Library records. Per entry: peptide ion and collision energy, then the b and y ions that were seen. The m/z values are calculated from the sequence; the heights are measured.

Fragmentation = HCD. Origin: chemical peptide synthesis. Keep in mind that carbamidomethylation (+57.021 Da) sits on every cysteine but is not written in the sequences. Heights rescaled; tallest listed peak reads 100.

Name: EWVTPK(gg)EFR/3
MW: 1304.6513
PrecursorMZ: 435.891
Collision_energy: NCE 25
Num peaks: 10
175.119 2 y1
316.129 2 b2
322.187 7 y2
347.188 3 y4 2+
395.714 100 y5 2+
446.238 39 y6 2+
451.230 10 y3
495.772 2 y7 2+
693.368 4 y4
790.421 8 y5

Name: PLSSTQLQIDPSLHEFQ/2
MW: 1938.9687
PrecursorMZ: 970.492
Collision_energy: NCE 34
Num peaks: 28
147.076 11 y1
211.144 90 b2
294.145 3 y2
298.176 81 b3
385.208 23 b4
486.256 13 b5
560.246 73 y4
614.314 40 b6
727.398 27 b7
727.867 1 y12 2+
759.402 5 b14 2+
760.362 5 y6
823.923 5 b15 2+
855.457 21 b8
857.415 100 y7
968.541 11 b9
972.442 21 y8
1083.568 21 b10
1085.526 12 y9
1213.585 7 y10
1267.653 3 b12
1326.669 10 y11
1380.737 3 b13
1454.727 3 y12
1517.796 2 b14
1555.775 3 y13
1642.807 3 y14
1729.839 8 y15

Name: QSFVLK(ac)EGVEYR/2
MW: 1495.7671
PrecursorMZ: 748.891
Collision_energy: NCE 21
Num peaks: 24
175.119 11 y1
216.098 18 b2
338.182 26 y2
363.166 24 b3
462.235 28 b4
467.225 41 y3
518.277 21 y8 2+
566.293 10 y4
567.811 13 y9 2+
575.319 24 b5
623.315 70 y5
641.346 20 y10 2+
684.862 3 y11 2+
745.424 17 b6
752.357 100 y6
874.467 14 b7
922.463 97 y7
931.488 3 b8
1030.557 11 b9
1035.547 99 y8
1134.615 39 y9
1159.599 11 b10
1281.684 24 y10
1368.716 3 y11

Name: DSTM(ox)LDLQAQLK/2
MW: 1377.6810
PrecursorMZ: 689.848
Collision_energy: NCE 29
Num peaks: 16
147.113 18 y1
260.197 18 y2
304.114 4 b3
388.255 16 y3
451.149 22 b4
459.293 32 y4
538.294 15 y9 2+
564.233 4 b5
587.351 31 y5
588.818 21 y10 2+
679.260 8 b6
700.435 38 y6
792.344 3 b7
815.462 100 y7
928.546 95 y8
1075.582 23 y9

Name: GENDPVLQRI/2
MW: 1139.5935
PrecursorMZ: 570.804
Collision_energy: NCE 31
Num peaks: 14
132.102 2 y1
187.071 18 b2
288.203 9 y2
301.114 6 b3
363.237 19 y6 2+
416.141 8 b4
416.262 16 y3
505.257 1 b9 2+
529.346 27 y4
612.262 2 b6
628.414 13 y5
725.467 100 y6
840.494 11 y7
954.537 11 y8

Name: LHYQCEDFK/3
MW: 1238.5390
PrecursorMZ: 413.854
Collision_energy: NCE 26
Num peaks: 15
147.113 36 y1
251.150 77 b2
271.640 23 b4 2+
294.181 100 y2
349.644 7 y5 2+
351.655 4 b5 2+
409.208 60 y3
414.214 69 b3
538.251 49 y4
542.272 48 b4
563.735 4 y8 2+
698.281 32 y5
702.303 9 b5
831.345 2 b6
946.372 2 b7

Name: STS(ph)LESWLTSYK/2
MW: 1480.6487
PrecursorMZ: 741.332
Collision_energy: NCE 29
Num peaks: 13
147.113 9 y1
189.087 22 b2
310.176 10 y2
356.085 11 b3
397.208 28 y3
498.256 40 y4
598.212 7 b5
611.340 31 y5
797.419 28 y6
884.451 100 y7
1013.494 85 y8
1126.578 22 y9
1293.576 14 y10

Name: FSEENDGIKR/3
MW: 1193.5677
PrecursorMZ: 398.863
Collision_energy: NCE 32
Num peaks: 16
175.119 62 y1
208.653 1 y3 2+
235.108 12 b2
237.163 24 y4 2+
294.677 8 y5 2+
303.214 43 y2
351.698 21 y6 2+
416.220 24 y7 2+
416.298 10 y3
473.319 100 y4
480.741 15 y8 2+
524.257 30 y9 2+
588.346 49 y5
702.389 77 y6
831.432 74 y7
960.474 2 y8

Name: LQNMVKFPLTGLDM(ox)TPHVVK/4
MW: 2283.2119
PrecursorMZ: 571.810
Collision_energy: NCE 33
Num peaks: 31
147.113 63 y1
173.128 5 y3 2+
242.150 99 b2
246.181 45 y2
290.184 12 y5 2+
345.250 26 y3
356.193 34 b3
405.213 13 y11 3+
414.226 13 y7 2+
471.739 27 y8 2+
475.259 5 y13 3+
482.309 22 y4
487.233 6 b4
528.281 22 y9 2+
556.792 28 y10 2+
579.361 100 y5
586.302 12 b5
607.316 32 y11 2+
663.858 5 y12 2+
680.409 39 y6
712.384 33 y13 2+
713.376 15 b19 3+
729.395 5 b13 2+
785.919 20 y14 2+
827.444 36 y7
861.465 25 b7
942.471 68 y8
1055.555 5 y9
1112.577 23 y10
1213.625 22 y11
1326.709 6 y12

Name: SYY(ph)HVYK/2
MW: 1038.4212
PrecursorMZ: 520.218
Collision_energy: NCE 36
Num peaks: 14
147.113 86 y1
251.103 26 b2
273.655 3 y4 2+
310.176 63 y2
395.170 19 y5 2+
409.245 22 y3
476.702 41 y6 2+
494.132 37 b3
546.303 35 y4
631.191 82 b4
730.260 36 b5
789.333 100 y5
893.323 3 b6
952.396 9 y6

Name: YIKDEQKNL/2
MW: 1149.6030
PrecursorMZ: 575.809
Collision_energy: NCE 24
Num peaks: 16
246.145 36 y2
277.155 34 b2
374.240 10 y3
405.250 7 b3
437.735 100 y7 2+
453.240 25 b7 2+
494.277 15 y8 2+
502.298 9 y4
510.261 72 b8 2+
520.277 12 b4
631.341 10 y5
649.319 14 b5
746.368 40 y6
777.378 19 b6
874.463 89 y7
905.473 56 b7

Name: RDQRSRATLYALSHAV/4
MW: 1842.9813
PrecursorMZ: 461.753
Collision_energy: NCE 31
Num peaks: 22
118.086 6 y1
189.123 16 y2
272.135 100 b2
326.182 5 y3
362.204 2 b9 3+
413.214 2 y4
416.558 7 b10 3+
440.237 17 b11 3+
477.932 26 b12 3+
486.260 11 b8 2+
506.943 77 b13 3+
524.958 59 y14 3+
526.298 4 y5
542.802 1 b9 2+
552.629 4 b14 3+
563.301 2 y15 3+
597.336 4 y6
644.854 2 y12 2+
659.852 23 b11 2+
716.394 15 b12 2+
759.910 6 b13 2+
760.399 6 y7

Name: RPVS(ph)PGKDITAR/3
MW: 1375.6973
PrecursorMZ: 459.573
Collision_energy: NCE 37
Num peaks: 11
175.119 51 y1
246.156 22 y2
254.161 23 b2
347.204 34 y3
352.208 3 y6 2+
353.230 8 b3
429.246 7 y8 2+
460.288 49 y4
575.315 100 y5
703.410 9 y6
760.431 26 y7

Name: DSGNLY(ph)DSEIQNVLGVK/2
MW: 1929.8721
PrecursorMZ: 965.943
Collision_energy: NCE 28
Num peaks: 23
147.113 19 y1
203.066 12 b2
246.181 4 y2
303.203 49 y3
374.131 41 b4
416.287 48 y4
487.215 44 b5
515.355 12 y5
629.398 39 y6
730.244 18 b6
757.457 53 y7
779.382 12 y13 2+
836.403 4 y14 2+
845.271 4 b7
870.541 43 y8
932.303 5 b8
999.583 32 y9
1061.346 13 b9
1086.615 49 y10
1174.430 4 b10
1201.642 89 y11
1444.672 100 y12
1557.756 17 y13